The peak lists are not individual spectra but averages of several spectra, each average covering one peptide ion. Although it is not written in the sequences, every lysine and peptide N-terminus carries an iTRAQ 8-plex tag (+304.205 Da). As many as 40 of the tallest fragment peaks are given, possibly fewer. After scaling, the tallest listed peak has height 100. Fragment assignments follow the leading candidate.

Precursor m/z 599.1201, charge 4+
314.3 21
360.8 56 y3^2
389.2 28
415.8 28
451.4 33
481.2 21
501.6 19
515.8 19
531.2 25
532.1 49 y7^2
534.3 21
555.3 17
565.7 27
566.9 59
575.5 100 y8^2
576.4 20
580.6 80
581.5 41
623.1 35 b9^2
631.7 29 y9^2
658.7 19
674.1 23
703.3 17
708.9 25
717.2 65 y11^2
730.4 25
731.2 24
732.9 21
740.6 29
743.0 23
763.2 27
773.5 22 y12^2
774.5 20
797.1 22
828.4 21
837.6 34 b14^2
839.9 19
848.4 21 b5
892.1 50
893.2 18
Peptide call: LSETLLGILSDGLGLKR
Confidence: 90%
Theoretical neutral mass: 2392.4515 Da
Explained intensity: 33%
Cleavages seen: 6 of 16
Protein match: Flavonol synthase/flavanone 3-hydroxylase (FLS1, Q96330)
Taxon: Arabidopsis thaliana
Order not shown by the fragments: L1-L5, G7-I8, D11-G14, L15-R17

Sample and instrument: Sampled organism(s): Arabidopsis thaliana. Peptides were fragmented with CID. Fragment m/z values are accurate only to about 0.5.